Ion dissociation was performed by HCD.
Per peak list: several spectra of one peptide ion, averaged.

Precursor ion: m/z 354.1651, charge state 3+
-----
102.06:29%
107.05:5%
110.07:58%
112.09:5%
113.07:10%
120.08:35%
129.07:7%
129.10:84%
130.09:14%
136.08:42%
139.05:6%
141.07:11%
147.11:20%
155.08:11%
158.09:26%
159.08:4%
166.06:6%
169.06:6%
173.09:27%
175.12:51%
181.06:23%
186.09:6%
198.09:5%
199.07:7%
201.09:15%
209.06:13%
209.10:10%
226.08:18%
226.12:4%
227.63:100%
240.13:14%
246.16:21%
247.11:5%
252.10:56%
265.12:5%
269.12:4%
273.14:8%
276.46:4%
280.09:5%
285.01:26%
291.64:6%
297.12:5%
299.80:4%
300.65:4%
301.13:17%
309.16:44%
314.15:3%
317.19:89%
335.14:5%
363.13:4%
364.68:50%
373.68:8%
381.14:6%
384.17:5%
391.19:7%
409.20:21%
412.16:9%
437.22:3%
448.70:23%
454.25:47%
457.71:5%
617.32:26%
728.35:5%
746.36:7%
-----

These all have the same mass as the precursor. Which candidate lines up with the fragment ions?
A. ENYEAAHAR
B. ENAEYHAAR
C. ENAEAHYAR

B fits best. For the b and y ions, the match counts are 5 for A, 10 for B and 7 for C.

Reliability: high
Interpreted peaks:
* 102.06 = a1
* 110.07 = Imm-H
* 112.09 = Imm-R-NH3
* 136.08 = Imm-Y
* 158.09 = y1-NH3
* 173.09 = internal AE-CO
* 175.12 = y1
* 186.09 = internal NA
* 201.09 = internal AE
* 209.10 = internal HA
* 226.08 = b2-H2O
* 227.63 = y4^2+
* 246.16 = y2
* 273.14 = y7^3+
* 297.12 = b3-H2O
* 300.65 = y5-NH3^2+
* 301.13 = internal YH
* 309.16 = y5^2+
* 317.19 = y3
* 364.68 = y6-H2O^2+
* 373.68 = y6^2+
* 409.20 = y7^2+
* 437.22 = y4-NH3
* 454.25 = y4
* 457.71 = y8-NH3^2+
* 617.32 = y5
* 728.35 = y6-H2O
* 746.36 = y6